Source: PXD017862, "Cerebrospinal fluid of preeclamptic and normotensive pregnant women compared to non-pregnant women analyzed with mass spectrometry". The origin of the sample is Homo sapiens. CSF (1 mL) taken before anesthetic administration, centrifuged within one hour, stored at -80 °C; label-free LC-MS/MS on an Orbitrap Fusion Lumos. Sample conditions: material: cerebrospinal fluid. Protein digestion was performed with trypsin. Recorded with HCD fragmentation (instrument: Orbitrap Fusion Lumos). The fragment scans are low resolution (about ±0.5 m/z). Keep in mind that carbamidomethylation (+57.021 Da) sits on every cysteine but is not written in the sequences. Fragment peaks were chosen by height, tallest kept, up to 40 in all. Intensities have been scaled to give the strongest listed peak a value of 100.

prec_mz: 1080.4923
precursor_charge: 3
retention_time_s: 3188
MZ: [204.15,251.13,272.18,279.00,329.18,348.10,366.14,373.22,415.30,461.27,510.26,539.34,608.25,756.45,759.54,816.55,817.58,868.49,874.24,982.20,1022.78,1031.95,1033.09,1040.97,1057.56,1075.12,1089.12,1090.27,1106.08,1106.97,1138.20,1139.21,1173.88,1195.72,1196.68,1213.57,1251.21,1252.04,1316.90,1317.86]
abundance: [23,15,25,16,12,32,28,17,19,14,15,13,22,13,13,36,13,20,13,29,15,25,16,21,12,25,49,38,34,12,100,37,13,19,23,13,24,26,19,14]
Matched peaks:
272.18 → y2 +PR
373.22 → y3 +T
510.26 → y4 +H
1213.57 → y10
816.55 → y14++
874.24 → y15++ +D
982.20 → y17++ +TD
1031.95 → y18++ +V
1089.12 → y19++ +D
1138.20 → y20++ +V
759.54 → y20+++
1195.72 → y21++ +N
279.00 → b2 +DY
366.14 → b3 +S
608.25 → b5 +LQ(+0.98)
348.10 → b3-H2O
461.27 → b4-H2O
251.13 → a2
Leading candidate: DYSLQ(+0.98)IQNVDVTDDGPYTCSVQTQHTPR isolated at M+1 [likely] or DYSLQIQNVDVTDDGPYTCSVQ(+0.98)TQHTPR isolated at M+1 [unlikely]